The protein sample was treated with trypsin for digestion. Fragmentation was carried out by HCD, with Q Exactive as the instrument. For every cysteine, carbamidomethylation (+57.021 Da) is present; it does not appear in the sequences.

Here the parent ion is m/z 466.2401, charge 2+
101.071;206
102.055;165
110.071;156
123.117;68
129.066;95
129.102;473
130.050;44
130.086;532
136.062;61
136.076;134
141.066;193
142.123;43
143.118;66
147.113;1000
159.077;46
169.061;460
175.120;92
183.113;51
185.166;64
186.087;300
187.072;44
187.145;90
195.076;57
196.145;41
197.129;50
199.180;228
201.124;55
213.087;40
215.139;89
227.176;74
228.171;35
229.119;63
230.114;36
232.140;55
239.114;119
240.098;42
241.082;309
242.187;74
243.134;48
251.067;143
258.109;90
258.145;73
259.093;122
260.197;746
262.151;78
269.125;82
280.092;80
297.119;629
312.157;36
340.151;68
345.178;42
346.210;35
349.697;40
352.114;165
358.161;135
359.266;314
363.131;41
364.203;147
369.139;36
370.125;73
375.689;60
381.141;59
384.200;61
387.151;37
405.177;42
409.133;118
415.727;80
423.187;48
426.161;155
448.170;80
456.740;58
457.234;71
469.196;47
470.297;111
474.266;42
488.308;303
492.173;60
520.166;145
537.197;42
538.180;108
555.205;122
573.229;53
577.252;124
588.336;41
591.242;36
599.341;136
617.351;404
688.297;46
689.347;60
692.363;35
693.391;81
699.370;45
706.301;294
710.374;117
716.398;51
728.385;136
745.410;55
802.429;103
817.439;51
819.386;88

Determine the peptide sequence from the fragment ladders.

The 2+ precursor at m/z 466.2401 corresponds to a neutral mass of 930.466 Da.

The y ladder begins at 19.018 (water plus a proton) and is read from the C-terminus:
y1 147.113: +128.095 = K
y2 260.197: +113.084 = L/I
y3 359.266: +99.069 = V
y4 488.308: +129.042 = E
y5 617.351: +129.043 = E
y6 745.410: +128.059 = Q
y7 802.429: +57.019 = G
What remains between the final y ion and the whole peptide (MH+)? 129.04 = E

We match the spectrum to EGQEEVLK, calculated mass 930.466 Da. The ladders do not distinguish L from I.

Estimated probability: 0.99
Fragment ions: 101.071 -> imm. Q, 102.055 -> a1, 129.102 -> y1-H2O, 130.086 -> y1-NH3, 147.113 -> y1, 159.077 -> a2, 169.061 -> b2-H2O, 186.087 -> int. GQ, 187.072 -> b2, 201.124 -> int. EV-CO, 229.119 -> int. EV, 230.114 -> int. QE-CO, 240.098 -> int. QE-H2O, 241.082 -> int. EE-H2O, 242.187 -> y2-H2O, 258.109 -> int. QE, 259.093 -> int. EE, 260.197 -> y2, 297.119 -> b3-H2O, 340.151 -> int. EEV-H2O, 358.161 -> int. EEV, 359.266 -> y3, 364.203 -> y6-H2O++, 369.139 -> int. QEE-H2O, 387.151 -> int. QEE, 426.161 -> b4-H2O, 457.234 -> precursor-H2O++, 470.297 -> y4-H2O, 488.308 -> y4, 555.205 -> b5-H2O, 599.341 -> y5-H2O, 617.351 -> y5, 728.385 -> y6-NH3, 745.410 -> y6, 802.429 -> y7